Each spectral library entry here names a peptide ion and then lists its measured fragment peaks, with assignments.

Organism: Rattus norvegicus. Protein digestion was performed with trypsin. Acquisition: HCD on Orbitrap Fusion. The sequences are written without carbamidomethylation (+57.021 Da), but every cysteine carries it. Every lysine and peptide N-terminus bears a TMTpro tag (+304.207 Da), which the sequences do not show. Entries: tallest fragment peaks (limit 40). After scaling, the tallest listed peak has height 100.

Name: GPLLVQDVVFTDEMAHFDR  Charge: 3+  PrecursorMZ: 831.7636
120.081 / 7.7 <immonium F>; 175.119 / 16.2 <y1>; 187.108 / 3.8; 209.103 / 2.9 <int. AH>
226.083 / 3.8; 227.067 / 7.2; 228.135 / 8.5 <int. VQ>; 230.170 / 3.8
244.093 / 30.5 <int. QD>; 285.135 / 3.4 <int. HF>; 290.146 / 3.4 <y2>; 305.215 / 4.2 <cleaved tag>
326.135 / 7.3; 343.161 / 31.3 <int. VQD>; 343.232 / 10.5; 362.236 / 18.2 <b1>
392.767 / 9.0; 437.215 / 6.9 <y3>; 451.320 / 2.9; 514.309 / 5.8
515.352 / 3.4; 544.378 / 13.1 <a3>; 557.247 / 3.2 <y4-NH3>; 572.373 / 67.6 <b3>
574.274 / 7.9 <y4>; 645.311 / 7.8 <y5>; 657.462 / 11.6 <a4>; 684.455 / 3.5
685.457 / 100.0 <b4>; 776.351 / 8.6 <y6>; 784.526 / 39.3 <b5>; 905.394 / 13.4 <y7>
1020.421 / 8.7 <y8>; 1027.611 / 16.4 <b7>; 1121.468 / 14.3 <y9>; 1126.680 / 3.1 <b8>
1268.537 / 19.4 <y10>; 1367.605 / 11.3 <y11>; 1368.608 / 12.3 <y11 13C>; 1467.675 / 3.0
Assignment confidence: 99%

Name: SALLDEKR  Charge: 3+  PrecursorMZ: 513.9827
158.092 / 9.8 <y1-NH3>; 173.499 / 13.5; 175.119 / 34.0 <y1>; 230.170 / 17.1
232.140 / 8.3; 233.180 / 8.9; 305.214 / 10.3 <cleaved tag>; 323.225 / 100.0
368.735 / 38.5 <y3++>; 406.262 / 11.9; 414.246 / 22.7; 463.283 / 27.7 <b2>
548.372 / 13.1 <a3>; 575.327 / 10.3; 576.367 / 32.7 <b3>; 581.346 / 8.5
609.362 / 38.6; 655.890 / 8.0; 681.391 / 7.6; 681.893 / 12.7
689.903 / 48.5; 690.404 / 56.4; 692.409 / 36.1; 692.912 / 45.0
736.463 / 11.5 <y3>; 804.478 / 15.4 <b5>; 851.490 / 9.3 <y4>; 964.576 / 11.4 <y5>
1056.579 / 13.6; 1057.584 / 16.9; 1061.592 / 10.7; 1062.599 / 15.7
1134.678 / 14.4; 1217.662 / 29.0; 1219.666 / 23.9; 1225.688 / 9.7
1227.685 / 17.0; 1229.700 / 24.7; 1231.698 / 18.3; 1245.656 / 7.4
Assignment confidence: 99%

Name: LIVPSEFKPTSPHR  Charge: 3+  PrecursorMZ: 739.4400
173.499 / 22.2; 175.119 / 57.3 <y1>; 230.170 / 28.6; 232.177 / 9.0
233.180 / 14.9; 235.119 / 10.1 <int. PH>; 305.215 / 42.7 <cleaved tag>; 349.269 / 10.3
388.288 / 10.5; 390.304 / 27.8 <a1>; 392.204 / 12.4 <y3-NH3>; 409.231 / 15.7 <y3>
418.298 / 100.0 <b1>; 451.320 / 19.8; 496.263 / 9.0 <y4>; 503.388 / 8.8 <a2>
531.383 / 89.4 <b2>; 602.456 / 7.6 <a3>; 630.451 / 65.9 <b3>; 694.363 / 48.3 <y6>
733.771 / 8.9 <precursor-NH3+++>; 761.978 / 7.7 <b8++>; 793.934 / 43.7 <y11++>; 843.469 / 14.8 <y12++>
843.970 / 21.5 <y12++ 13C>; 893.505 / 8.9 <int. PSEFK>; 900.511 / 11.0; 1028.587 / 22.1
1029.088 / 49.5; 1031.596 / 27.5; 1273.733 / 7.7 <y8>; 1426.723 / 10.7
1427.725 / 19.2; 1431.744 / 8.5; 1432.745 / 12.5; 1586.860 / 40.2 <y11>
1587.863 / 53.0 <y11 13C>; 1686.929 / 8.4; 1897.033 / 17.5; 1907.069 / 8.4
Assignment confidence: 99%

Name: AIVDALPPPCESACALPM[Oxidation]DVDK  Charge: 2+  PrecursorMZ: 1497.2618
138.055 / 7.1; 173.498 / 45.2; 173.503 / 8.8; 230.171 / 12.6
233.180 / 6.1; 265.155 / 7.3; 305.215 / 14.1 <cleaved tag>; 348.257 / 8.5 <a1>
376.252 / 53.4 <b1>; 388.289 / 7.0; 451.320 / 30.2 <y1>; 461.341 / 10.3 <a2>
489.336 / 49.7 <b2>; 538.352 / 6.6; 566.347 / 14.6 <y2>; 581.239 / 9.1 <int. PPPCE>
588.404 / 23.8 <b3>; 665.415 / 13.1 <y3>; 702.430 / 5.4; 703.431 / 97.9 <b4>
739.309 / 7.0; 746.474 / 8.7 <a5>; 773.467 / 5.6; 774.468 / 100.0 <b5>
780.443 / 5.7 <y4>; 859.557 / 15.9 <a6>; 873.320 / 6.5; 887.551 / 60.8 <b6>
942.379 / 7.1; 958.410 / 5.4; 960.532 / 45.5 <y6-CH4SO>; 970.376 / 9.7
973.468 / 10.5; 986.407 / 5.5; 1021.994 / 9.0; 1024.529 / 24.9 <y6>
1054.491 / 7.2; 1055.463 / 6.7; 1073.620 / 7.7 <y7-CH4SO>; 1083.459 / 13.5
Assignment confidence: 99%